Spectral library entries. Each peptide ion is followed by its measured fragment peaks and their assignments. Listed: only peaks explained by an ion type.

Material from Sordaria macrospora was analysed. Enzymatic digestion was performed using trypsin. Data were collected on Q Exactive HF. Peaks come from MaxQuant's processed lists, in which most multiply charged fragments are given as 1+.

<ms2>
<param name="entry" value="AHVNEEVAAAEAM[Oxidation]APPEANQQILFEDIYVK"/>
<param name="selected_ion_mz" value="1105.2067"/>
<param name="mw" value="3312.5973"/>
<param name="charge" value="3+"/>
<peaks>
  <peak mz="246.182" intensity="2" ion="y2"/>
  <peak mz="308.171" intensity="1" ion="b3"/>
  <peak mz="324.156" intensity="3" ion="int. PPE"/>
  <peak mz="395.192" intensity="3" ion="int. APPE"/>
  <peak mz="409.245" intensity="3" ion="y3"/>
  <peak mz="425.708" intensity="2" ion="b8++"/>
  <peak mz="505.227" intensity="1" ion="int. LFED"/>
  <peak mz="522.331" intensity="3" ion="y4"/>
  <peak mz="551.258" intensity="1" ion="b5"/>
  <peak mz="680.299" intensity="5" ion="b6"/>
  <peak mz="766.393" intensity="4" ion="y6"/>
  <peak mz="779.370" intensity="12" ion="b7"/>
  <peak mz="850.409" intensity="13" ion="b8"/>
  <peak mz="903.967" intensity="2" ion="y15++"/>
  <peak mz="913.464" intensity="8" ion="y7"/>
  <peak mz="921.443" intensity="22" ion="b9"/>
  <peak mz="964.483" intensity="1" ion="a10"/>
  <peak mz="992.480" intensity="18" ion="b10"/>
  <peak mz="1026.549" intensity="11" ion="y8"/>
  <peak mz="1121.520" intensity="15" ion="b11"/>
  <peak mz="1139.627" intensity="5" ion="y9"/>
  <peak mz="1192.556" intensity="9" ion="b12"/>
  <peak mz="1192.564" intensity="5" ion="b23-NH3++"/>
  <peak mz="1267.690" intensity="4" ion="y10"/>
  <peak mz="1339.597" intensity="7" ion="b13"/>
  <peak mz="1346.628" intensity="6" ion="b14-CH4SO"/>
  <peak mz="1410.633" intensity="24" ion="b14"/>
  <peak mz="1509.795" intensity="4" ion="y12"/>
  <peak mz="1580.819" intensity="4" ion="y13"/>
  <peak mz="1806.921" intensity="11" ion="y15"/>
  <peak mz="1886.946" intensity="5" ion="y16-NH3"/>
  <peak mz="1903.982" intensity="100" ion="y16"/>
  <peak mz="1975.008" intensity="2" ion="y17"/>
</peaks>
</ms2>
Match confidence: confident, 99%

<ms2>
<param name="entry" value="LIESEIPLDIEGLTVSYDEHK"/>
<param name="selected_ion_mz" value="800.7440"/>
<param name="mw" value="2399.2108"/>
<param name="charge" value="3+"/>
<peaks>
  <peak mz="183.149" intensity="8" ion="int. IP-CO"/>
  <peak mz="199.072" intensity="5" ion="int. ES-H2O"/>
  <peak mz="199.181" intensity="44" ion="a2"/>
  <peak mz="201.124" intensity="4" ion="int. TV"/>
  <peak mz="211.145" intensity="4" ion="int. IP"/>
  <peak mz="215.138" intensity="5" ion="int. LT"/>
  <peak mz="217.083" intensity="6" ion="int. ES"/>
  <peak mz="227.175" intensity="18" ion="b2"/>
  <peak mz="243.134" intensity="7" ion="int. IE"/>
  <peak mz="284.171" intensity="8" ion="y2"/>
  <peak mz="312.155" intensity="3" ion="int. IES-H2O"/>
  <peak mz="326.171" intensity="32" ion="int. PLD"/>
  <peak mz="328.114" intensity="14" ion="int. ESE-H2O"/>
  <peak mz="330.166" intensity="6" ion="int. IES"/>
  <peak mz="346.124" intensity="17" ion="int. ESE"/>
  <peak mz="356.218" intensity="6" ion="b3"/>
  <peak mz="395.200" intensity="4" ion="y3-H2O"/>
  <peak mz="413.212" intensity="7" ion="y3"/>
  <peak mz="425.241" intensity="3" ion="b4-H2O"/>
  <peak mz="439.256" intensity="11" ion="int. IPLD"/>
  <peak mz="443.251" intensity="3" ion="b4"/>
  <peak mz="459.208" intensity="9" ion="int. IESE"/>
  <peak mz="528.241" intensity="6" ion="y4"/>
  <peak mz="545.198" intensity="5" ion="int. YDEH"/>
  <peak mz="554.281" intensity="8" ion="b5-H2O"/>
  <peak mz="568.298" intensity="14" ion="int. PLDIE"/>
  <peak mz="572.292" intensity="12" ion="b5"/>
  <peak mz="625.318" intensity="6" ion="int. PLDIEG"/>
  <peak mz="685.377" intensity="5" ion="b6"/>
  <peak mz="691.300" intensity="6" ion="y5"/>
  <peak mz="778.339" intensity="30" ion="y6"/>
  <peak mz="877.405" intensity="16" ion="y7"/>
  <peak mz="978.451" intensity="27" ion="y8"/>
  <peak mz="1091.537" intensity="6" ion="y9"/>
  <peak mz="1148.557" intensity="34" ion="y10"/>
  <peak mz="1259.593" intensity="4" ion="y11-H2O"/>
  <peak mz="1277.599" intensity="30" ion="y11"/>
  <peak mz="1390.686" intensity="12" ion="y12"/>
  <peak mz="1505.711" intensity="4" ion="y13"/>
  <peak mz="1618.783" intensity="8" ion="y14"/>
  <peak mz="1697.833" intensity="9" ion="y15-H2O"/>
  <peak mz="1715.850" intensity="100" ion="y15"/>
</peaks>
</ms2>
Match confidence: confident, 99%

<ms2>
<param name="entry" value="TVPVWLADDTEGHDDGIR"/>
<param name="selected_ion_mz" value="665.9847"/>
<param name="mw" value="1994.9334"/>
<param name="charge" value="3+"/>
<peaks>
  <peak mz="159.092" intensity="25" ion="imm W"/>
  <peak mz="169.134" intensity="55" ion="int. VP-CO"/>
  <peak mz="173.129" intensity="43" ion="a2"/>
  <peak mz="175.119" intensity="10" ion="y1"/>
  <peak mz="187.071" intensity="5" ion="int. AD"/>
  <peak mz="197.129" intensity="33" ion="int. VP"/>
  <peak mz="201.123" intensity="11" ion="b2"/>
  <peak mz="272.177" intensity="24" ion="int. WL-CO"/>
  <peak mz="286.154" intensity="7" ion="int. VW"/>
  <peak mz="300.172" intensity="8" ion="int. WL"/>
  <peak mz="345.224" intensity="23" ion="y3"/>
  <peak mz="383.207" intensity="21" ion="int. PVW"/>
  <peak mz="460.250" intensity="8" ion="y4"/>
  <peak mz="496.292" intensity="6" ion="int. PVWL"/>
  <peak mz="575.275" intensity="10" ion="y5"/>
  <peak mz="791.358" intensity="5" ion="y14-H2O++"/>
  <peak mz="999.446" intensity="17" ion="y9"/>
  <peak mz="1114.474" intensity="23" ion="y10"/>
  <peak mz="1229.498" intensity="34" ion="y11"/>
  <peak mz="1282.530" intensity="6" ion="y12-H2O"/>
  <peak mz="1300.538" intensity="100" ion="y12"/>
  <peak mz="1413.624" intensity="55" ion="y13"/>
  <peak mz="1536.707" intensity="22" ion="b14"/>
  <peak mz="1582.679" intensity="22" ion="y14-NH3"/>
  <peak mz="1599.703" intensity="67" ion="y14"/>
  <peak mz="1698.771" intensity="10" ion="y15"/>
  <peak mz="1795.816" intensity="29" ion="y16"/>
</peaks>
</ms2>
Match confidence: confident, 99%